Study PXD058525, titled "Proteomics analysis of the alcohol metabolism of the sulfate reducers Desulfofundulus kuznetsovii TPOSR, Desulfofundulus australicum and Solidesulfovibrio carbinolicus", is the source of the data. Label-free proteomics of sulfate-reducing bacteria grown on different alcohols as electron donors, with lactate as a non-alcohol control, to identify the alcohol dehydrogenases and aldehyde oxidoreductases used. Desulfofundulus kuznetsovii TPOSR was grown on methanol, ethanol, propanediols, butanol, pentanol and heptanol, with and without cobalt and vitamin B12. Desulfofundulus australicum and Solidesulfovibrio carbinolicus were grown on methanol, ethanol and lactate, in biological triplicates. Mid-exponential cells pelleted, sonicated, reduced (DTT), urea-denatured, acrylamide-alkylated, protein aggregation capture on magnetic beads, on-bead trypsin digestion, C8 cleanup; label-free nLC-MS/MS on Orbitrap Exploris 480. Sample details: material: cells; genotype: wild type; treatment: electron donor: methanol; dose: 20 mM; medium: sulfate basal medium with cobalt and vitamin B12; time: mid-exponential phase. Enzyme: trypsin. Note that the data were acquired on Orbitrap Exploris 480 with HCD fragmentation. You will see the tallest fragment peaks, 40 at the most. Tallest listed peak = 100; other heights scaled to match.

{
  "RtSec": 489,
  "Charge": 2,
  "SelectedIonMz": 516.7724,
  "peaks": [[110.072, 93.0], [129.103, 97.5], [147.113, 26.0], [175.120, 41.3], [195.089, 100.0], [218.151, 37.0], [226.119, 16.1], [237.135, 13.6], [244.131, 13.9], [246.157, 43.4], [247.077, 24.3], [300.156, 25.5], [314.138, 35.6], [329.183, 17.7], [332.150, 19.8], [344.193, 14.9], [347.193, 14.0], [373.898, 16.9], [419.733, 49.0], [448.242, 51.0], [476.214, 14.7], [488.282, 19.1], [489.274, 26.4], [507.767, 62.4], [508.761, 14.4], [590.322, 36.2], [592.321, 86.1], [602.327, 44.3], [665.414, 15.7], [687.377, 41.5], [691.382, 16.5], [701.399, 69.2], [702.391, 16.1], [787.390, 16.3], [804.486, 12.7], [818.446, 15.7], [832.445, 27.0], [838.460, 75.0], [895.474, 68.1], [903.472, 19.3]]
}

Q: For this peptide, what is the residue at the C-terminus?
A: R = arginine.

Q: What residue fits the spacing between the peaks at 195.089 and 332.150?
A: The difference is 137.061, which corresponds to histidine (H), residue mass 137.059.

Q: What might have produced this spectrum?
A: HGHVNIEAR
Est. probability: 99%
Could also be: none close

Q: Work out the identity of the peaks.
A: {"y1": 175.120, "y2": 246.157, "y4": 488.282, "y5": 602.327, "y6": 701.399, "y7": 838.460, "y7^2+": 419.733, "y8": 895.474, "y8^2+": 448.242, "b2": 195.089, "b3": 332.150, "b7": 787.390, "b3-H2O": 314.138, "parent-H2O^2+": 507.767, "internal-HV": 237.135, "immonium H": 110.072}

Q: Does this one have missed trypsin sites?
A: No missed sites.